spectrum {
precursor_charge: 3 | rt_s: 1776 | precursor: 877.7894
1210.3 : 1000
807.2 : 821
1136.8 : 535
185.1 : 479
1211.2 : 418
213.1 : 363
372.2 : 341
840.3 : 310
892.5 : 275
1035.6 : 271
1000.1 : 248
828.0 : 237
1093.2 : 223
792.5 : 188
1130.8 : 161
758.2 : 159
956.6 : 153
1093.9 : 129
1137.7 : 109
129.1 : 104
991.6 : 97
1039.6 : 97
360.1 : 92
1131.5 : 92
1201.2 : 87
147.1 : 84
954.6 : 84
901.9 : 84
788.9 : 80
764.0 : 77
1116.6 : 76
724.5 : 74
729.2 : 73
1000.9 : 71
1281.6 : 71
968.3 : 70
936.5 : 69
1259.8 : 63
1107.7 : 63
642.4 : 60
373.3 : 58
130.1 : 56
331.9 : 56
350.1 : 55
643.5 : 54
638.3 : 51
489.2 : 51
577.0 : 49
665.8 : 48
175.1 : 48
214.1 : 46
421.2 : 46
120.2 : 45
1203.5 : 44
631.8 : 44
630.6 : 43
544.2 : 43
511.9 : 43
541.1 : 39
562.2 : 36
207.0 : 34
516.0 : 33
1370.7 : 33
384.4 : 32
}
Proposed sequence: IVFSDASKEAGPRPPGSGPGPGPTPGAK
Est. probability: 0.99
PTMs: none; Precursor mass error: +0.4 ppm; Bonds covered: 15 of 27; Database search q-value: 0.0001; From protein: Protein bassoon (Bsn, O88737); Position in protein: 384-411
Peak labels: y1-18 = 129.1, y1 = 147.1, a2 = 185.1, b2 = 213.1, b3 = 360.1, y4 = 372.2, y4 isotope = 373.3, b9^2 = 489.2, y12^2 = 511.9, b5-18 = 544.2, b5 = 562.2, y8 = 724.5, y24^3 = 729.2, y25^3 = 758.2, y17^2 = 764.0, y18^2 = 792.5, y26^3 = 807.2, y19^2 = 828.0, y20^2 = 892.5, b20^2 = 954.6, y21^2 = 956.6, y22^2 = 1000.1, y23^2 = 1035.6, y24^2 = 1093.2, b24^2 = 1130.8, y25^2 = 1136.8, y26-18^2 = 1201.2, y26^2 = 1210.3, y27^2 = 1259.8

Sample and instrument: Taxonomy: Mus musculus. Recorded for this sample: strain: Swiss; material: brain synaptic membrane fraction; time: postnatal day 15; extract: co-immunoprecipitation, on-bead tryptic digest. Peptides were generated by digestion with trypsin. MS2 spectra: HCD, acquired on Orbitrap Fusion. Expect fragment mass errors of up to 0.5 m/z.